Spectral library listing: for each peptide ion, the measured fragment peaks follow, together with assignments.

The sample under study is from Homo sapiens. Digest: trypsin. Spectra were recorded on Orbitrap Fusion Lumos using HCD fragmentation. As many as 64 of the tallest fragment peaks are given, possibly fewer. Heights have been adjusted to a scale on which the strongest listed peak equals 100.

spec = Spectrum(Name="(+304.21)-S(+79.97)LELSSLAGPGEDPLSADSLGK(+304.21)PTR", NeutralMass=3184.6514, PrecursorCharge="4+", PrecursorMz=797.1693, mz_array=[110.071, 120.081, 136.075, 155.081, 167.081, 175.119, 183.113, 183.149, 201.123, 212.103, 230.170, 233.180, 284.124, 305.214, 308.685, 323.225, 341.145, 373.219, 374.236, 388.288, 399.151, 399.738, 414.215, 451.320, 456.173, 487.320, 508.342, 531.833, 548.373, 616.362, 649.018, 668.381, 705.374, 714.339, 724.924, 729.447, 733.369, 773.449, 816.479, 827.424, 830.963, 862.542, 867.489, 885.500, 896.445, 903.513, 923.994, 965.466, 972.521, 983.477, 1001.032, 1016.595, 1062.659, 1087.631, 1144.653, 1177.686, 1248.723, 1335.755, 1384.755, 1385.756, 1388.766, 1389.772, 1390.772, 1545.891], intensity_array=[7, 10, 8, 15, 7, 8, 7, 10, 8, 8, 14, 7, 15, 21, 9, 9, 7, 13, 12, 20, 32, 7, 14, 24, 8, 20, 9, 24, 9, 42, 7, 16, 7, 69, 9, 15, 11, 100, 8, 17, 17, 10, 13, 26, 10, 9, 14, 27, 20, 22, 13, 7, 23, 9, 7, 8, 10, 17, 11, 17, 7, 10, 11, 18], ann=["", "", "", "internal GP", "", "y1", "internal LS-H2O", "", "internal LS", "internal GPG", "", "", "internal PGE", "whole tag", "", "", "internal GPGE", "y3", "", "", "internal PGED", "", "", "", "", "b2-H3PO4", "", "y7(2+)", "", "b3-H3PO4", "", "y10(2+)", "", "b3", "y11(2+)", "b4-H3PO4", "", "y12(2+)", "b5-H3PO4", "b4", "y13(2+)", "y5", "", "", "b5-H2O", "b6-H3PO4", "y15(2+)", "", "y16(2+)", "b6-H2O", "y17(2+)", "b7-H3PO4", "y7", "b8-H3PO4", "b9-H3PO4", "y8", "y9", "y10", "", "", "", "", "", "y12"])
Assignment confidence: high